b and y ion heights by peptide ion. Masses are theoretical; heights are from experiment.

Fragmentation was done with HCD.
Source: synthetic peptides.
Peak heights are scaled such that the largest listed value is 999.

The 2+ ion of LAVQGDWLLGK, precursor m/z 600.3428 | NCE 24
147.113 19 y1
185.128 500 b2
204.134 269 y2
284.197 269 b3
317.218 154 y3
412.255 154 b4
430.302 38 y4
458.748 154 y8^2
508.282 999 y9^2
543.801 96 y10^2
616.382 77 y5
731.409 77 y6
770.383 38 b7
788.430 884 y7
883.467 96 b8
916.489 788 y8
996.551 115 b9
1015.557 461 y9
1086.594 154 y10

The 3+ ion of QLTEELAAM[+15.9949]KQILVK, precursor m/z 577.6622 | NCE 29
147.113 609 y1
242.150 156 b2
246.181 250 y2
359.265 94 y3
438.273 78 y7^2
472.349 62 y4
473.791 187 y8^2
509.310 312 y9^2
565.852 359 y10^2
600.408 109 y5
630.373 640 y11^2
694.895 546 y12^2
728.503 140 y6
745.418 999 y13^2
801.960 109 y14^2
875.538 78 y7
946.575 94 y8
1017.612 109 y9

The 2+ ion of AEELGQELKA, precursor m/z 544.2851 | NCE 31
201.087 999 b2
218.150 340 y2
330.130 509 b3
331.234 170 y3
379.724 20 y7^2
443.214 50 b4
460.277 130 y4
588.335 70 y5
645.357 759 y6
757.336 40 b7
758.441 440 y7
887.483 629 y8
998.515 40 b9
1016.526 50 y9